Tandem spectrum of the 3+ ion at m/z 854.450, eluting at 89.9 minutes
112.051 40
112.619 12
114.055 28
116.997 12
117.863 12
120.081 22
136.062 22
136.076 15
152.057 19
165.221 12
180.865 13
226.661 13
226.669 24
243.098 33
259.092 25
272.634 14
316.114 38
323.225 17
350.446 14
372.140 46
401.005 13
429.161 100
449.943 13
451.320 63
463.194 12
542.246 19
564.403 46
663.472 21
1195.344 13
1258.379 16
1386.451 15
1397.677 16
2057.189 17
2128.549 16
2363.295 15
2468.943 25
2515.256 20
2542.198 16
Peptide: (ac)-AEEGIAAGGVMDVNTALQEVLK(tmtpro)
Conf.: fairly confident, 90%
Modified residues: acetylation on the N-terminus and a TMTpro tag on K22 | Monoisotopic mass: 2560.3379 Da | Explained intensity: 47% | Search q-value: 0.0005 | Source protein: Small ribosomal subunit protein eS12 (RPS12, P25398) | Species: Homo sapiens | Order not fixed by the main ion series: A6-E19
Fragment assignments: 114.055 = b1; 243.098 = b2; 259.092 = int EE; 316.114 = int EEG; 372.140 = b3; 429.161 = b4; 451.320 = y1; 542.246 = b5; 564.403 = y2; 663.472 = y3

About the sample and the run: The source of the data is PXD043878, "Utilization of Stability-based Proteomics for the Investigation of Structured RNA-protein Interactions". The analysed material came from Homo sapiens. Experimental condition: strain: LNCaP; material: nuclear lysate. Digested with trypsin. The measurements used Orbitrap Exploris 480 as the mass spectrometer and HCD for fragmentation.